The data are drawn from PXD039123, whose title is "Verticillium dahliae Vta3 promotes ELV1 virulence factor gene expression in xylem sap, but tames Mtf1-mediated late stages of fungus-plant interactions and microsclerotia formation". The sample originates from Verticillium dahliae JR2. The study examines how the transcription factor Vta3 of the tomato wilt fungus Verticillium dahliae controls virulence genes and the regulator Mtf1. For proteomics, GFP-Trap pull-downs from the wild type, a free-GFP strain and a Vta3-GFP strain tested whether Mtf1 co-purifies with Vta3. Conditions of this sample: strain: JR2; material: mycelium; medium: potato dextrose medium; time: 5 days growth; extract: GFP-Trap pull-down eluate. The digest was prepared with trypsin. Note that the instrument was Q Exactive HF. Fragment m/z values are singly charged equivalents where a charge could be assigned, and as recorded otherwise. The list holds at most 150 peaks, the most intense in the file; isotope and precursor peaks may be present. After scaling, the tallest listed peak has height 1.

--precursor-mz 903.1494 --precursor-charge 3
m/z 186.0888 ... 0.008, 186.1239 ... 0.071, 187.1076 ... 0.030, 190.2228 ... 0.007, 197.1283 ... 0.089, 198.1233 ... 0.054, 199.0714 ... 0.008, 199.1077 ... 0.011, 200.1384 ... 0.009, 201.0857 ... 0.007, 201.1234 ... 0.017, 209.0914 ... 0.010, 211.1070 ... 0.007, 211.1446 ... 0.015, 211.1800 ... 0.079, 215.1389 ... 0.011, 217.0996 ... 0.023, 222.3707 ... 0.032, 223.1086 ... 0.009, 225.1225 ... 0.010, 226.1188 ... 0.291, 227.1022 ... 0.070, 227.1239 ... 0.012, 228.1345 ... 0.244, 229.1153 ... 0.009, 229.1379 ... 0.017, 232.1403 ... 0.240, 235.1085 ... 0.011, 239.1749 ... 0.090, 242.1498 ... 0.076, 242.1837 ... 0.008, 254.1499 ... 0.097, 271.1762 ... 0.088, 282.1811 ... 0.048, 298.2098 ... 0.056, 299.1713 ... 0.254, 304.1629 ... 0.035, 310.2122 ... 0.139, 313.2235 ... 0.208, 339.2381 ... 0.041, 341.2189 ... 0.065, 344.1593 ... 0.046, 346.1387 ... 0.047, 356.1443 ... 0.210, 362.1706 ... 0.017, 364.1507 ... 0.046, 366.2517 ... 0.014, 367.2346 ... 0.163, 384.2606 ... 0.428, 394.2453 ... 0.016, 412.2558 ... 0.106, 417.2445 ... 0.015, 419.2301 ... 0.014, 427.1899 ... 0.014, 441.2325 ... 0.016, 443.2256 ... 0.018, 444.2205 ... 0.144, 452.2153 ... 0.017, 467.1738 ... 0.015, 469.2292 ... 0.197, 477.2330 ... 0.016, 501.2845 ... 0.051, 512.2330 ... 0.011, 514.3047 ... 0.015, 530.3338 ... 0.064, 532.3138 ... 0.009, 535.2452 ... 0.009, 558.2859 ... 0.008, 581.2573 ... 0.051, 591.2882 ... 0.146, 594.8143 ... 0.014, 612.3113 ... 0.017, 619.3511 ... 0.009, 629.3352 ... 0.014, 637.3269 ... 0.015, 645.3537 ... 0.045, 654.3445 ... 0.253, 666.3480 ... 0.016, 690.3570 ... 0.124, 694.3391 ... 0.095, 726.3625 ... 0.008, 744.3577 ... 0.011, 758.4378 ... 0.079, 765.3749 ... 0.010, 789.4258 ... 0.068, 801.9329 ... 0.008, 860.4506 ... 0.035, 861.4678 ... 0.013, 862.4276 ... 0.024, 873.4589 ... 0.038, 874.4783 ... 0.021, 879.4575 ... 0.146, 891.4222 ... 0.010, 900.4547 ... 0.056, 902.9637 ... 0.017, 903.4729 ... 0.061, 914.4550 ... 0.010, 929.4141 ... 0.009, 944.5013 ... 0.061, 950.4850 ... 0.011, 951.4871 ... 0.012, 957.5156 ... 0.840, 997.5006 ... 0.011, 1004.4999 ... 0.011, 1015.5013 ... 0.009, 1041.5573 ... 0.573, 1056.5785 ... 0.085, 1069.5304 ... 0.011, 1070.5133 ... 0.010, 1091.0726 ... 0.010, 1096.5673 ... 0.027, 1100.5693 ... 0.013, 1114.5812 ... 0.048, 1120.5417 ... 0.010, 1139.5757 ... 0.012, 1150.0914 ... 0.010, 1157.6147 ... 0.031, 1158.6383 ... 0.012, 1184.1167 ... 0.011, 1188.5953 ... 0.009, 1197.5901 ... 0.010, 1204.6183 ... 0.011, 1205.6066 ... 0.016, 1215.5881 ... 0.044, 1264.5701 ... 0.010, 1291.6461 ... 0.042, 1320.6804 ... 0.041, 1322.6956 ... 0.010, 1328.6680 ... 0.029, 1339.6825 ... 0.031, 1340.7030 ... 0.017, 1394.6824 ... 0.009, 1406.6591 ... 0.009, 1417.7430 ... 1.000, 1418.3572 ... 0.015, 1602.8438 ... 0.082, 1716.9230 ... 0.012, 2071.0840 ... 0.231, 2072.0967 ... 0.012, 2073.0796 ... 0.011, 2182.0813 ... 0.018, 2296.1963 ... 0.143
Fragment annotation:
| m/z | ion |
|---|---|
| 197.1283 | int(VP) |
| 198.1233 | int(PQ-CO) |
| 199.1077 | int(PE-CO) |
| 200.1384 | a3 |
| 201.1234 | int(TV) |
| 209.0914 | int(PE-H2O) |
| 226.1188 | int(PQ) |
| 227.1022 | int(PE) |
| 227.1239 | int(PQ) isotope |
| 228.1345 | b3 |
| 229.1379 | b3 isotope |
| 232.1403 | y2 |
| 242.1498 | int(GLA) |
| 282.1811 | int(LAP) |
| 313.2235 | a4 |
| 341.2189 | b4 |
| 344.1593 | int(PYT-H2O) |
| 356.1443 | int(PEE) |
| 362.1706 | int(PYT) |
| 367.2346 | int(VPAV) |
| 384.2606 | a5 |
| 394.2453 | b5-H2O |
| 412.2558 | b5 |
| 427.1899 | y4-NH3 |
| 444.2205 | y4 |
| 452.2153 | int(PQPE) |
| 469.2292 | int(PEEL) |
| 514.3047 | int(PAVVF) |
| 581.2573 | int(PQPEE) |
| 591.2882 | y5 |
| 619.3511 | b7-H2O |
| 654.3445 | int(PEELK(cam)) |
| 690.3570 | y6 |
| 694.3391 | int(PQPEEL) |
| 789.4258 | y7 |
| 801.9329 | y14++ |
| 957.5156 | y9 |
| 1056.5785 | y10 |
| 1091.0726 | y19-H2O++ |
| 1184.1167 | y21++ |
| 1417.7430 | y13 |
| 2071.0840 | y18 |
| 2072.0967 | y18 isotope |
| 2296.1963 | y20 |
Best match: GLGLAPQPEELK(cam)PYTVPAVVFPDGR
Confidence in the match: 60%
Also possible: GLGLAPQPE(cam)ELKPYTVPAVVFPDGR - 5%; GLGLAPQPEE(cam)LKPYTVPAVVFPDGR - 5%
Observed mass: 2706.426 Da